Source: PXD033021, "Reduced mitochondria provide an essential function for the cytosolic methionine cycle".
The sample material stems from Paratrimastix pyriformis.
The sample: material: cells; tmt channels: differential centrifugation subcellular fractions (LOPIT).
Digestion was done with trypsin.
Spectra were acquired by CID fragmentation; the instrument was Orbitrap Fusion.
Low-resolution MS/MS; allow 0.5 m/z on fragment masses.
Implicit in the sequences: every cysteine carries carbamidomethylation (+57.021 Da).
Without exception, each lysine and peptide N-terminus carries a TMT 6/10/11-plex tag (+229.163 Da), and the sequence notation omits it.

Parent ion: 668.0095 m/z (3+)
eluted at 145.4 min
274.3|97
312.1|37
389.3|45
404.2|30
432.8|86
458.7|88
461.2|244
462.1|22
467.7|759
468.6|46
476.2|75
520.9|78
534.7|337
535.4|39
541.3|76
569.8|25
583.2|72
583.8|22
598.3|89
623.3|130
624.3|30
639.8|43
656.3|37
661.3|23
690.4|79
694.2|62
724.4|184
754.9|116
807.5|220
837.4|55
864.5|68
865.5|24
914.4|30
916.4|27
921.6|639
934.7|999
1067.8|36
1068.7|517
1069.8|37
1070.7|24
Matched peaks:
ion	m/z
y2	274.3
y3	389.3
b6 2+	432.8
y8-H2O 2+	458.7
b7 2+	461.2
y8 2+	467.7
y4	476.2
b8 2+	534.7
y9 2+	541.3
y10 2+	569.8
y11 2+	598.3
y5 or b3	623.3
b4	694.2
y6	724.4
b12-H2O 2+	754.9
b5 or b13 2+	807.5
y7	837.4
b6	864.5
b6 isotope	865.5
b15 2+	914.4
b7	921.6
y8	934.7
b8	1068.7
b8 isotope	1069.8
ID: YDDALGGFPLTFSDVR
Probability: 99%
Modified residues: only the fixed ones | Monoisotopic mass: 2001.0046 Da | Explained intensity: 89% | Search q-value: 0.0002 | Source protein: DNA-directed RNA polymerase I subunit RPA43 (PAPYR_10513, A0ABQ8U8G3) | Location: 42-57 | Precursor neutral mass: 2001.007 Da | Residues whose order the peaks leave open: Y1-A4, T11-F12